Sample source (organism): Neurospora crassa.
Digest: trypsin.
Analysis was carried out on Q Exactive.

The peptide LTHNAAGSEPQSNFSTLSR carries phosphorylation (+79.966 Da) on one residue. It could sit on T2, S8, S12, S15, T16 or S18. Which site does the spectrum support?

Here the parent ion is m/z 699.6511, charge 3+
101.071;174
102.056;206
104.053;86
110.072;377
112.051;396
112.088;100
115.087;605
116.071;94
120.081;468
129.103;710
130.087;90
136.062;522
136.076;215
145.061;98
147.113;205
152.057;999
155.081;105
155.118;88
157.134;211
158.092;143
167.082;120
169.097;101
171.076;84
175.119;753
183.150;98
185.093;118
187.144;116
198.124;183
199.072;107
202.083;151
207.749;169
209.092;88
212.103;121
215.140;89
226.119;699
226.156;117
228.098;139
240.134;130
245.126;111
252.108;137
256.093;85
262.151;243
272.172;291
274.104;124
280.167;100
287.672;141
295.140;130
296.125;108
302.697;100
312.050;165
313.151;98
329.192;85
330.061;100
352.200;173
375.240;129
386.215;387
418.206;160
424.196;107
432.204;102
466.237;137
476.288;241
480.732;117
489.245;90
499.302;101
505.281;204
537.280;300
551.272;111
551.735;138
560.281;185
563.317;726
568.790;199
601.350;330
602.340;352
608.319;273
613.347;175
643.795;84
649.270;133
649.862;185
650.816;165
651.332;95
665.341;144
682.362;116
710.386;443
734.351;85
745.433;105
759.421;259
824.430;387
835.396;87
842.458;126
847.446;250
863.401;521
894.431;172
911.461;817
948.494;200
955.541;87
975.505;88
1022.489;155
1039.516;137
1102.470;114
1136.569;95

S8 accounts for y10^2 at 568.790, y8 at 911.461 and y9 at 1039.516, which S12 cannot do. A modification at S8 accounts for b3 at 352.200, b5 at 537.280 and b6 at 608.319, whereas one at T2 does not. What is seen for y5 at 563.317, y6 at 710.386 and y8 at 911.461 fits S8 and does not fit S15. The modified residue is S8: LTHNAAGS[Phospho]EPQSNFSTLSR.

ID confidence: near certain, 99%
Fragment assignments:
m/z 101.071: immonium Q
m/z 102.056: immonium E
m/z 110.072: immonium H
m/z 112.088: immonium R-NH3
m/z 120.081: immonium F
m/z 158.092: y1-NH3
m/z 175.119: y1
m/z 187.144: a2
m/z 215.140: b2
m/z 245.126: y2-NH3
m/z 262.151: y2
m/z 295.140: int. PQS-H2O
m/z 313.151: int. PQS
m/z 352.200: b3
m/z 375.240: y3
m/z 424.196: int. THNA
m/z 432.204: b9-H3PO4^2
m/z 466.237: b4
m/z 476.288: y4
m/z 480.732: b10-H3PO4^2
m/z 537.280: b5
m/z 560.281: y10-NH3^2
m/z 563.317: y5
m/z 568.790: y10^2
m/z 608.319: b6
m/z 665.341: b7
m/z 710.386: y6
m/z 734.351: b8-H3PO4
m/z 824.430: y7
m/z 863.401: b9-H3PO4
m/z 894.431: y8-NH3
m/z 911.461: y8
m/z 1022.489: y9-NH3
m/z 1039.516: y9
m/z 1136.569: y10